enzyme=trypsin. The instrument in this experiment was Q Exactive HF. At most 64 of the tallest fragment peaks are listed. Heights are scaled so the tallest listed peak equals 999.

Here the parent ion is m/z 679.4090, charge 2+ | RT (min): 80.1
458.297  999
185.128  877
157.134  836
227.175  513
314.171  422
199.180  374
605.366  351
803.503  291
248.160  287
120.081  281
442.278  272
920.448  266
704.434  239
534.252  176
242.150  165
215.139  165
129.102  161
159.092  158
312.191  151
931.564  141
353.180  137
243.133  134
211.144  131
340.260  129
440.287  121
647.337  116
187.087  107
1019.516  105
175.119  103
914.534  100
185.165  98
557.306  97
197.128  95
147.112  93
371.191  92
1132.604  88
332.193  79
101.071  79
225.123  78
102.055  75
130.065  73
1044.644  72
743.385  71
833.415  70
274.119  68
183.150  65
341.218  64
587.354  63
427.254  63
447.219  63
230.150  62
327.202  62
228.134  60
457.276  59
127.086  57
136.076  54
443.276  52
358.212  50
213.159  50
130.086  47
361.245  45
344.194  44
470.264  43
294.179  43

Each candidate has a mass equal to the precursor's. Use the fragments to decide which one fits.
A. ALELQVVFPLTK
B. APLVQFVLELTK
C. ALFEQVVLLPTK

Candidate A, ALELQVVFPLTK. Ion matches (b and y): 12 for A, 3 for B and 6 for C.

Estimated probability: 0.99
Assignments: 458.30 (y4); 185.13 (b2); 157.13 (a2); 314.17 (b3); 605.37 (y5); 803.50 (y7); 248.16 (y2); 120.08 (immonium F); 704.43 (y6); 242.15 (internal LQ); 215.14 (internal LT); 129.10 (y1-18); 312.19 (internal PLT); 931.56 (y8); 353.18 (internal ELQ-18); 243.13 (internal LE); 211.14 (internal PL); 440.29 (y4-18); 914.53 (y8-17); 197.13 (internal LT-18); 147.11 (y1); 371.19 (internal ELQ); 101.07 (immonium Q); 225.12 (internal LE-18); 102.06 (immonium E); 1044.64 (y9); 183.15 (internal PL-28); 341.22 (internal LQV); 427.25 (b4); 230.15 (y2-18); 327.20 (internal QVV); 228.13 (internal QV); 457.28 (y8-18(2+)); 358.21 (internal FPL); 130.09 (y1-17); 361.25 (y3); 344.19 (internal VFP); 470.26 (internal ELQV); 294.18 (internal PLT-18)
Likely also present: LLLVSWISDNAK/2 at m/z 679.89, with 227.18 (b2); 332.19 (y3); 340.26 (b3); 447.22 (y4); 534.25 (y5); 647.34 (y6); 833.42 (y7); 920.45 (y8); 1019.52 (y9); 1132.60 (y10)